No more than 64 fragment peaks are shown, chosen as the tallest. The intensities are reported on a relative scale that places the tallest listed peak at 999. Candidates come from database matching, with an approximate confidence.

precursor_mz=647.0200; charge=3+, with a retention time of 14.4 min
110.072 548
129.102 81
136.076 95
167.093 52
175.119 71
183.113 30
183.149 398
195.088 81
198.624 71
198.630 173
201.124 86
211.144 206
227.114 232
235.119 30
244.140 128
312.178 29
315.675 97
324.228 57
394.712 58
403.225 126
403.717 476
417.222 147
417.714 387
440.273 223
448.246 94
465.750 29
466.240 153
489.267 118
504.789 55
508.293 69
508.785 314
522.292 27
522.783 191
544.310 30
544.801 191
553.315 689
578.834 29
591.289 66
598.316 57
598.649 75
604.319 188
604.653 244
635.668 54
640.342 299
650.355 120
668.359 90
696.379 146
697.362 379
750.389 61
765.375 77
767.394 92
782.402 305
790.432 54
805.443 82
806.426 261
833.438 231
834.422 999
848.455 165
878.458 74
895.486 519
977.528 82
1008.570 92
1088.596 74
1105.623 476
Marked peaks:
- immonium H, 110.072
- y_1-H2O, 129.102
- internal GH-CO, 167.093
- internal PL-CO, 183.149
- internal GH, 195.088
- internal PL, 211.144
- b_2-NH3, 227.114
- internal HP, 235.119
- b_2, 244.140
- internal PIL, 324.228
- b_8++, 417.714
- y_3, 440.273
- y_7++, 448.246
- b_9++, 466.240
- y_8++, 504.789
- b_5-NH3, 508.293
- b_10++, 522.783
- y_9-NH3++, 544.801
- y_9++, 553.315
- internal PLAN[+0.9840]GH, 591.289
- b_6, 640.342
- y_11++, 650.355
- y_5, 668.359
- b_7, 697.362
- b_14++, 750.389
- y_6-NH3, 765.375
- y_6, 782.402
- a_8, 806.426
- b_8, 834.422
- y_15++, 848.455
- y_7-NH3, 878.458
- y_7, 895.486
- y_8, 1008.570
- y_9-NH3, 1088.596
- y_9, 1105.623
First choice: SRPLAN[+0.9840]GHPILNNNHRK
Certainty: 99%
Chemical formula: C82H135N31O24
Theoretical neutral mass: 1938.0296 Da
Explained intensity: 71%
Backbone bonds with an ion: 9 of 16
Protein: Ceramide synthase 2 (CERS2, Q96G23)
Protein positions: 362-378
Precursor neutral mass: 1938.038 Da
Residues the ladder does not order: S1-R2, P3-N6, H15-K17

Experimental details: The sample analysed here came from Homo sapiens. Sample details: strain: HEK293; material: cells; fraction: 04. The digestion used trypsin. Fragmentation was carried out by HCD.